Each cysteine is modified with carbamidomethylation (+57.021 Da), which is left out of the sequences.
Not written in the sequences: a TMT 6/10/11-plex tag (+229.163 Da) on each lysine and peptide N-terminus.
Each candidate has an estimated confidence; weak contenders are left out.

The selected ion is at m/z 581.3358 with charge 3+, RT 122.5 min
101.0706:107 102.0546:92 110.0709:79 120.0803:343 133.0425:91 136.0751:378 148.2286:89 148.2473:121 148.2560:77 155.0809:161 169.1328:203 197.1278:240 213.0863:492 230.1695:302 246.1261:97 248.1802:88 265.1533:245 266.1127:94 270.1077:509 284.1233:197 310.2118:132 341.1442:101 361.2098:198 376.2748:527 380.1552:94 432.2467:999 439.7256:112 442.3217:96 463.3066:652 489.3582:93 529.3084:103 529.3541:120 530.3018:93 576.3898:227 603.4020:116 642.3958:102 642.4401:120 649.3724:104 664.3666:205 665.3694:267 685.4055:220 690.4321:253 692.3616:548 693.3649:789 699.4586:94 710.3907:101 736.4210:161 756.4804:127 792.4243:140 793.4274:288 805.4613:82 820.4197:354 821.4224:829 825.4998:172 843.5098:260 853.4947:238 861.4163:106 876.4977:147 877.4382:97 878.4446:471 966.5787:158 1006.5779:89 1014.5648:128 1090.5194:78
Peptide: VSLLGGSYCISK
Certainty: near certain
Lower-ranked matches: -
Mods: only the fixed ones; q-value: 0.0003; Organism: Felis catus; Observed mass: 1740.986 Da; Order not fixed by the main ion series: V1-L3
Assigned peaks:
101.0706 107 ?
102.0546 92 ?
110.0709 79 ?
120.0803 343 ?
133.0425 91 imm. C(cam)
136.0751 378 imm. Y
148.2286 89 ?
148.2473 121 ?
148.2560 77 ?
155.0809 161 ?
169.1328 203 ?
197.1278 240 ?
213.0863 492 ?
230.1695 302 intact tag
246.1261 97 ?
248.1802 88 ?
265.1533 245 ?
266.1127 94 ?
270.1077 509 ?
284.1233 197 ?
310.2118 132 ?
341.1442 101 ?
361.2098 198 ?
376.2748 527 y1
380.1552 94 ?
432.2467 999 ?
439.7256 112 ?
442.3217 96 ?
463.3066 652 y2
489.3582 93 ?
529.3084 103 ?
529.3541 120 b3
530.3018 93 ?
576.3898 227 y3
603.4020 116 ?
642.3958 102 ?
642.4401 120 b4
649.3724 104 ?
664.3666 205 ?
665.3694 267 ?
685.4055 220 ?
690.4321 253 ?
692.3616 548 ?
693.3649 789 ?
699.4586 94 b5
710.3907 101 ?
736.4210 161 y4
756.4804 127 b6
792.4243 140 ?
793.4274 288 ?
805.4613 82 ?
820.4197 354 ?
821.4224 829 ?
825.4998 172 b7-H2O
843.5098 260 b7
853.4947 238 ?
861.4163 106 ?
876.4977 147 ?
877.4382 97 ?
878.4446 471 ?
966.5787 158 ?
1006.5779 89 b8
1014.5648 128 ?
1090.5194 78 ?

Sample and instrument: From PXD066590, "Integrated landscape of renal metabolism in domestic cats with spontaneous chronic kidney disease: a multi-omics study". Organism of origin: Felis catus. Experimental condition: material: kidney cortex. Digested with trypsin. The instrument was Orbitrap Fusion Lumos.